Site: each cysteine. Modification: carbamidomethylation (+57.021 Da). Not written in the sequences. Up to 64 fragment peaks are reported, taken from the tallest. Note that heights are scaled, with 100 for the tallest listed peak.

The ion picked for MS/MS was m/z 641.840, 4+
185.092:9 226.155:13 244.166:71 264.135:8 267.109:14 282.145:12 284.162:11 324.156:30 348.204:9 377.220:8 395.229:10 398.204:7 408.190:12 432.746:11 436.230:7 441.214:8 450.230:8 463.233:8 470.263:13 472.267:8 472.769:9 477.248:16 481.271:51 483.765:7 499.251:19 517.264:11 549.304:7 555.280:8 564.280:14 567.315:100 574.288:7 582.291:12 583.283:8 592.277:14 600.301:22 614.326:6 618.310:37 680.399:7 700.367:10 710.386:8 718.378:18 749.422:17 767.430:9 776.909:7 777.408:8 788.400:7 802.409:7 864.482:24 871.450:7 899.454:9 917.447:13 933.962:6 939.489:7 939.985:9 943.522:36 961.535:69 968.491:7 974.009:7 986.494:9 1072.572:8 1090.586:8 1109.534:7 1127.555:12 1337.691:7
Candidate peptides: {"KADTTTPTT[Dehydrated]IDPIHEPPSLPPEPK": "very low", "KADTTTPT[Dehydrated]TIDPIHEPPSLPPEPK": "very low", "KADTTTPTTID[Dehydrated]PIHEPPSLPPEPK": "very low", "KADTTT[Dehydrated]PTTIDPIHEPPSLPPEPK": "very low"}
Positional isomers that this scan does not fully resolve.
Measured neutral mass: 2563.331 Da
Peak identities under the best match: 567.315 (y5); 244.166 (y2); 961.535 (y9); 481.271 (y9^2+); 618.310 (b6); 943.522 (y9-H2O); 324.156 (internal EPP); 864.482 (y8); 600.301 (b6-H2O); 499.251 (b5-H2O); 749.422 (y7-H2O); 477.248 (internal PIHE); 267.109 (internal HE); 564.280 (b11^2+); 470.263 (y4); 226.155 (y2-H2O); 282.145 (internal PTT[Dehydrated]); 1127.555 (b11); 517.264 (b5); 432.746 (y8^2+); 284.162 (y5^2+); 395.229 (internal PTT[Dehydrated]I); 767.430 (y7); 472.769 (y9-H2O^2+ iso1); 899.454 (b9); 185.092 (internal TT[Dehydrated]); 348.204 (internal PIH); 472.267 (y9-H2O^2+); 264.135 (internal PTT[Dehydrated]-H2O); 1090.586 (y10); 450.230 (b9^2+); 777.408 (y14^2+ iso1); 710.386 (y13-H2O^2+); 555.280 (b11-H2O^2+); 463.233 (internal DPIH); 1072.572 (y10-H2O); 549.304 (y5-H2O); 871.450 (a9); 776.909 (y14^2+); 398.204 (b4-H2O); 1109.534 (b11-H2O); 974.009 (y18^2+); 1337.691 (b13); 680.399 (y6); 802.409 (b15^2+); 614.326 (y11^2+); 933.962 (b18-H2O^2+)

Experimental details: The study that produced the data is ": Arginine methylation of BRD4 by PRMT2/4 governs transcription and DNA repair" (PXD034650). Sample from Homo sapiens. The sample: strain: HEK293T; material: Myc-BRD4 immunoprecipitate gel band; genotype: overexpression of Myc-BRD4. The digestion used trypsin. Data were collected with HCD fragmentation on Orbitrap Fusion Lumos.